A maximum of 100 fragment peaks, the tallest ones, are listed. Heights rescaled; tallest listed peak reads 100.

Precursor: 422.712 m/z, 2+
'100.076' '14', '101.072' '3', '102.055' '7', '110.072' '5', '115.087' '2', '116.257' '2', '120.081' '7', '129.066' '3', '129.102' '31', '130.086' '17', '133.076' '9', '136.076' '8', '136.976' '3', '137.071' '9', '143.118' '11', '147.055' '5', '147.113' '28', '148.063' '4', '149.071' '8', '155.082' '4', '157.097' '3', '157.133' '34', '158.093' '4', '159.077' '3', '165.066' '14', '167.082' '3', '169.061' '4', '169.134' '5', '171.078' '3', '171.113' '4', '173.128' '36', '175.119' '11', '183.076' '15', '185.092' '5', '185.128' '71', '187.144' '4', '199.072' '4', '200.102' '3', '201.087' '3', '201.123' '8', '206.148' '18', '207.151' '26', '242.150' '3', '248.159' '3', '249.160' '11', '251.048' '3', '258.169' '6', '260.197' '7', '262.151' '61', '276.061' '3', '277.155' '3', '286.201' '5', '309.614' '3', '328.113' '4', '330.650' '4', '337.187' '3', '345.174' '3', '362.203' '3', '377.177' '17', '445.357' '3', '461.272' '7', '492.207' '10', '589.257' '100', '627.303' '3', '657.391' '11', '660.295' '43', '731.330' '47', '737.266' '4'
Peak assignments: 157.133 [a2], 158.093 [y1-NH3], 175.119 [y1], 185.128 [b2], 262.151 [y2], 328.113 [PDD internal], 330.650 [y6++], 377.177 [y3], 492.207 [y4], 589.257 [y5], 660.295 [y6], 731.330 [y7]
Hits: {"IAAPDDSR": "very strong"}
Modified residues: none
Protein match: Phosphorylase, glycogen, muscle b isoform X1 (pygmb, A0AC58FYK6)
Position in protein: 835-842
Neutral mass: 843.409 Da
Stretches of unproven order: none

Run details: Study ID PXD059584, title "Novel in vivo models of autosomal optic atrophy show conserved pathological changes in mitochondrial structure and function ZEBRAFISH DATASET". The sample under study is from Danio rerio. Sample details: material: larval heads. Proteolysis: trypsin. Tandem mass spectra were obtained on Q Exactive. Fragments with a clear isotope pattern were recalculated as singly charged ions.